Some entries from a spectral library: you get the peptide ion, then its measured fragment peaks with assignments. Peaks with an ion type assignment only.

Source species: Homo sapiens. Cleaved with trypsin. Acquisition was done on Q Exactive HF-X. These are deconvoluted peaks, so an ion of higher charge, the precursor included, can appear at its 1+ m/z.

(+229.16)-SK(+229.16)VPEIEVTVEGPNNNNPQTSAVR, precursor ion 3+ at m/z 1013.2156
173.129	4	int. VT-CO
175.119	9	y1+
201.124	3	int. VT
212.103	3	int. PN
226.119	2	int. PQ
227.103	2	int. PE
230.171	10	cleaved tag
274.188	3	y2+
317.203	2	b1+
326.147	2	int. PNN
327.167	1	int. PQT
340.187	1	int. PEI
345.225	4	y3+
432.258	7	y4+
440.190	1	int. PNNN
469.230	2	int. PEIE
533.306	6	y5+
646.467	3	a2+
661.366	2	y6+
674.462	13	b2+
741.390	2	y7-NH3+
745.536	12	a3+
758.418	30	y7+
773.531	27	b3+
855.435	1	y8-NH3+
872.461	7	y8+
971.631	9	a5+
986.504	6	y9+
999.626	43	b5+
1084.715	8	a6+
1100.547	5	y10+
1112.711	24	b6+
1197.561	1	y11-NH3+
1213.759	15	a7+
1214.591	2	y11+
1223.744	2	b7-H2O+
1241.754	100	b7+
1294.616	3	y12-NH3+
1311.643	13	y12+
1312.828	7	a8+
1322.811	1	b8-H2O+
1340.823	46	b8+
1351.639	5	y13-NH3+
1368.664	20	y13+
1413.875	4	a9+
1423.860	55	b9-H2O+
1441.871	36	b9+
1480.690	4	y14-NH3+
1497.706	12	y14+
1512.947	2	a10+
1522.929	8	b10-H2O+
1540.939	5	b10+
1596.775	4	y15+
1669.982	8	b11+
1697.823	4	y16+
1727.005	3	b12+
Confidence in the match: near certain, 99%

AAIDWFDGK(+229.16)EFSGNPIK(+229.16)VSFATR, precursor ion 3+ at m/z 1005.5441
115.087	15	a2+
120.081	20	Imm-F
143.082	21	b2+
158.093	6	y1-NH3+
159.092	27	Imm-W
175.120	46	y1+
183.150	6	int. PI-CO
211.145	6	int. PI
229.119	12	int. ID
230.171	100	cleaved tag
256.167	8	b3+
274.120	8	int. DW-CO
300.157	7	int. AID
302.115	10	int. DW
371.194	20	b4+
494.274	5	y4+
581.306	17	y5+
680.375	12	y6+
1037.636	14	y7+
1247.772	50	y9+
1418.837	7	y11+
1505.872	9	y12+
1652.938	11	y13+
2196.263	73	y16+
2311.292	16	y17+
2458.359	15	y18+
2644.439	37	y19+
2759.467	13	y20+
2872.547	6	y21+
3014.628	32	precursor+
Confidence in the match: near certain, 99%